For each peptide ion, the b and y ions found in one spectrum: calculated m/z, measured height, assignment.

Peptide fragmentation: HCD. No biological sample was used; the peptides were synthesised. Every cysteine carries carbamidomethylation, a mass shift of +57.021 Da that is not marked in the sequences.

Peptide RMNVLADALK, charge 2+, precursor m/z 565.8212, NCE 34
147.113, int 709 "y1"
260.197, int 210 "y2"
307.676, int 100 "b5^2"
331.234, int 150 "y3"
343.194, int 50 "b6^2"
400.708, int 50 "b7^2"
501.260, int 180 "b4"
517.298, int 40 "y5"
614.344, int 90 "b5"
685.381, int 100 "b6"
800.408, int 999 "b7"
871.445, int 849 "b8"
984.530, int 330 "b9"

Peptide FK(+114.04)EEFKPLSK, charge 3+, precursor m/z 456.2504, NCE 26
147.113, int 150 "y1"
222.644, int 160 "y4^2"
234.145, int 190 "y2"
286.692, int 30 "y5^2"
347.229, int 30 "y3"
360.226, int 609 "y6^2"
390.214, int 110 "b2"
424.747, int 50 "y7^2"
444.282, int 999 "y4"
462.235, int 60 "b6^2"
489.269, int 310 "y8^2"
510.761, int 20 "b7^2"
519.256, int 110 "b3"
567.303, int 100 "b8^2"
572.377, int 100 "y5"
610.338, int 370 "y9^2"
648.299, int 320 "b4"
719.445, int 90 "y6"
795.367, int 260 "b5"
848.488, int 40 "y7"
977.530, int 100 "y8"

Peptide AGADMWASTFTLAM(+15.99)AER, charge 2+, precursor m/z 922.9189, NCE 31
129.066, int 110 "b2"
175.119, int 260 "y1"
200.103, int 140 "b3"
304.162, int 40 "y2"
315.130, int 609 "b4"
375.199, int 180 "y3"
446.170, int 360 "b5"
522.234, int 160 "y4"
593.271, int 370 "y5"
632.250, int 400 "b6"
703.287, int 290 "b7"
706.355, int 160 "y6"
807.403, int 440 "y7"
954.471, int 390 "y8"
1055.519, int 400 "y9"
1142.551, int 939 "y10"
1213.588, int 999 "y11"
1399.667, int 380 "y12"

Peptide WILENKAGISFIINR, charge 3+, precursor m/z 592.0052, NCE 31
175.119, int 70 "y1"
258.169, int 20 "y4^2"
289.162, int 100 "y2"
300.171, int 270 "b2"
331.703, int 20 "y5^2"
402.246, int 300 "y3"
413.255, int 30 "b3"
515.330, int 300 "y4"
559.838, int 110 "y10^2"
616.859, int 240 "y11^2"
656.340, int 20 "b5"
662.398, int 230 "y5"
681.380, int 180 "y12^2"
737.922, int 999 "y13^2"
749.430, int 579 "y6"
784.435, int 10 "b6"
794.464, int 280 "y14^2"
862.515, int 80 "y7"
912.494, int 40 "b8"
919.536, int 509 "y8"
990.573, int 450 "y9"
1025.578, int 10 "b9"
1118.668, int 40 "y10"
1232.711, int 30 "y11"

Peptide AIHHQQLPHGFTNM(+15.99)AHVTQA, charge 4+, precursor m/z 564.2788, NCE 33
185.128, int 120 "b2"
218.114, int 36 "y2"
294.156, int 72 "b5^2"
322.187, int 710 "b3"
354.858, int 96 "b9^3"
358.185, int 325 "b6^2"
373.865, int 156 "b10^3"
414.727, int 229 "b7^2"
422.888, int 84 "b11^3"
456.570, int 36 "b12^3"
459.246, int 217 "b4"
463.254, int 108 "b8^2"
494.585, int 72 "b13^3"
531.783, int 289 "b9^2"
543.597, int 169 "b14^3"
555.289, int 72 "y5"
560.294, int 337 "b10^2"
587.305, int 156 "b5"
596.774, int 36 "y11^2"
612.962, int 999 "b16^3"
633.828, int 156 "b11^2"
645.985, int 337 "b17^3"
679.667, int 530 "b18^3"
684.352, int 180 "b12^2"
715.363, int 253 "b6"
722.353, int 84 "b19^3"
741.373, int 481 "b13^2"
814.891, int 241 "b14^2"
828.448, int 433 "b7"
850.410, int 493 "b15^2"
918.939, int 60 "b16^2"

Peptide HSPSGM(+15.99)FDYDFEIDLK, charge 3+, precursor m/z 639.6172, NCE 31
147.113, int 230 "y1"
205.095, int 70 "b4^2"
225.098, int 260 "b2"
260.197, int 350 "y2"
307.124, int 320 "b6^2"
375.224, int 300 "y3"
380.658, int 20 "b7^2"
409.183, int 90 "b4"
438.171, int 40 "b8^2"
466.204, int 579 "b5"
488.308, int 270 "y4"
613.240, int 999 "b6"
617.350, int 260 "y5"
760.308, int 160 "b7"
764.419, int 559 "y6"
875.335, int 430 "b8"
879.446, int 569 "y7"
1042.509, int 500 "y8"
1153.426, int 100 "b10"
1157.536, int 180 "y9"
1304.604, int 80 "y10"

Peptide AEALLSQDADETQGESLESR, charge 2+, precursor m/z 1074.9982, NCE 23
175.119, int 100 "y1"
262.151, int 599 "y2"
272.124, int 400 "b3"
385.208, int 899 "b4"
391.194, int 599 "y3"
498.292, int 999 "b5"
504.278, int 300 "y4"
585.324, int 300 "b6"
591.310, int 999 "y5"
713.383, int 200 "b7"
720.352, int 200 "y6"
777.374, int 999 "y7"
826.356, int 100 "y15^2"
828.410, int 300 "b8"
882.898, int 500 "y16^2"
899.447, int 200 "b9"
905.432, int 500 "y8"
939.440, int 400 "y17^2"
974.958, int 500 "y18^2"
1006.480, int 699 "y9"
1014.474, int 300 "b10"
1135.523, int 400 "y10"
1143.516, int 400 "b11"
1244.564, int 200 "b12"
1250.550, int 500 "y11"
1321.587, int 400 "y12"
1372.623, int 300 "b13"
1436.614, int 500 "y13"
1558.687, int 300 "b15"
1564.672, int 300 "y14"
1651.704, int 599 "y15"
1764.788, int 100 "y16"

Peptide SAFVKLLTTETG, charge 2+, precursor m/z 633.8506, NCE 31
159.076, int 440 "b2"
177.087, int 999 "y2"
306.145, int 569 "b3"
405.213, int 190 "b4"
407.177, int 30 "y4"
508.225, int 80 "y5"
533.308, int 70 "b5"
545.811, int 80 "b10^2"
596.335, int 50 "b11^2"
646.392, int 300 "b6"
759.476, int 360 "b7"
860.524, int 140 "b8"
862.488, int 150 "y8"
961.572, int 220 "b9"
1090.614, int 190 "b10"
1108.625, int 50 "y10"